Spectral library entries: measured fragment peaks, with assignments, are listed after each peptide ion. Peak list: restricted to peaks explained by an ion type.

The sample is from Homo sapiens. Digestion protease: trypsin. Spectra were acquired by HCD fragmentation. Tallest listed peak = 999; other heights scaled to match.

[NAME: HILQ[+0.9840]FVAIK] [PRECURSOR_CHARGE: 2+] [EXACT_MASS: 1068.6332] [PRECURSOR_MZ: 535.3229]
  m/z (Th)    rel_int assignment
================================
   120.081        553 F immonium
   129.102        519     y1-H2O
   130.086        331     y1-NH3
   147.113        475         y1
   157.133         61 internal-AI-CO
   185.128         44 internal-AI
   199.180        126 internal-IL-CO
   223.155        999         a2
   227.175         52 internal-IL
   243.132         58 internal-LQ[+0.9840]
   251.150        558         b2
   260.197        265         y2
   318.181         50 internal-FVA
   331.233        235         y3
   346.223        166     b3-H2O
   390.199         58 internal-LQ[+0.9840]F
   489.269        102 internal-LQ[+0.9840]FV
   493.274        104         b4
   577.369         44         y5
   640.345        296         b5
   706.412        121         y6
   739.409        229         b6
   810.447        289         b7
   819.496        569         y7
   932.577        165         y8
Probability: 99%

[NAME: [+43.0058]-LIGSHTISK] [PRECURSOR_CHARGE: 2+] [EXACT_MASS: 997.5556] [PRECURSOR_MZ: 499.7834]
  m/z (Th)    rel_int assignment
================================
   129.102        587         a1
   130.086        143     y1-NH3
   147.112        173         y1
   157.097        371         b1
   234.144        152         y2
   270.180         58         b2
   282.119         75 internal-GSH
   347.228         58         y3
   365.196        135       y7++
   383.164        145 internal-GSHT
   395.203        125 internal-IGSH
   421.738        180       y8++
   448.275        116         y4
   585.337         91         y5
   672.364        115         y6
   711.376        174     y7-H2O
   729.386        999         y7
   824.463         71     y8-H2O
   842.470        316         y8
Probability: 99%

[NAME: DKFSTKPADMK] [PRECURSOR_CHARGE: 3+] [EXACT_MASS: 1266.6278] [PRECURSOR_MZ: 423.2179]
  m/z (Th)    rel_int assignment
================================
   120.081         85 F immonium
   129.103        999     y1-H2O
   130.087        116     y1-NH3
   141.103         18 internal-PA-CO
   147.113        201         y1
   169.098         38 internal-PA
   212.141         68 internal-TK-H2O
   226.120        198     b2-H2O
   230.151         67 internal-TK
   244.130         93         b2
   260.144         54     y2-H2O
   278.154        585         y2
   281.139        229       y5++
   284.125        297 internal-PAD
   373.189         82     b3-H2O
   391.198        116         b3
   393.183         56         y3
   412.222         23 internal-KPAD
   415.165         48 internal-PADM
   439.227         59       y8++
   460.222         23     b4-H2O
   478.231         50         b4
   495.749         70       b9++
   512.764        100       y9++
   543.260         85     y5-H2O
   544.246         21     y5-NH3
   561.272        555         y5
   579.278         69         b5
   707.377         38         b6
Probability: 99%

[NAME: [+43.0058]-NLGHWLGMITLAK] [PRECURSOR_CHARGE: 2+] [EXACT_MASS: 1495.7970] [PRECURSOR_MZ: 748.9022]
  m/z (Th)    rel_int assignment
================================
   129.102        999     y1-H2O
   130.086        501     y1-NH3
   147.112        667         y1
   158.056        161         b1
   167.092        134 internal-GH-CO
   171.113        127 internal-LG
   187.143        156 internal-IT-CO
   195.087        139 internal-GH
   197.128        239 internal-IT-H2O
   200.139        278     y2-H2O
   201.123        150     y2-NH3
   215.139        240 internal-IT
   218.150        653         y2
   271.138        104         b2
   331.232        130         y3
   432.281        368         y4
   437.225        338         a4
   465.219        575         b4
   585.328        365      y10++
   613.840        255      y11++
   623.303        112         a5
   634.268        110     b5-NH3
   651.295        234         b5
   670.386        126      y12++
   733.421        541         y7
   740.396        124 parent-NH3++
   764.384        383         b6
   821.398        396         b7
   846.509        539         y8
   952.448        314         b8
  1032.584        673         y9
  1065.524        261         b9
  1148.565        262    b10-H2O
  1166.573        116        b10
  1169.645        110        y10
  1226.656        133        y11
Probability: 99%